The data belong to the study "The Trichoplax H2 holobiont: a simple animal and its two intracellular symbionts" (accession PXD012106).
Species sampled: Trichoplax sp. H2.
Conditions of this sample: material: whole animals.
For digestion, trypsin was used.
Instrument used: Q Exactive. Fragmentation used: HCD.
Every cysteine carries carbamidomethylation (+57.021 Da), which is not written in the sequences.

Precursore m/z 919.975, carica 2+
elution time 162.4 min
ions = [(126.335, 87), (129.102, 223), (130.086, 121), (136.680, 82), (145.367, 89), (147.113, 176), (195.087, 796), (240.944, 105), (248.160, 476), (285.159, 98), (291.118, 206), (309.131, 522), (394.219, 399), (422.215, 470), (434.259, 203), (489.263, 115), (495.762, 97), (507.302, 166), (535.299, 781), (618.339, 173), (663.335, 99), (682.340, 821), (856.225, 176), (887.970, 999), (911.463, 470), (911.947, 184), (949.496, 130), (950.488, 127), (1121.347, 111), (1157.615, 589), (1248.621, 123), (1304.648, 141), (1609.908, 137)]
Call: HGNLLM[Oxidation]PAVNINDSVTK [almost certain]
Monoisotopic mass: 1837.9356 Da
Bonds covered: 10 of 16
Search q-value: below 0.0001
Protein match: Adenosylhomocysteinase (TRIADDRAFT_63278, B3RVD8)
Protein positions: 171-187
Labelled peaks: 129.102 = y1-H2O, 130.086 = y1-NH3, 147.113 = y1, 195.087 = b2, 248.160 = y2, 291.118 = b3-H2O, 309.131 = b3, 394.219 = a4, 422.215 = b4, 434.259 = y4, 507.302 = a5, 535.299 = b5, 618.339 = b6-CH4SO, 663.335 = y6, 682.340 = b6, 887.970 = precursor-CH4SO++, 911.463 = precursor-NH3++, 949.496 = b9, 1157.615 = y11, 1304.648 = y12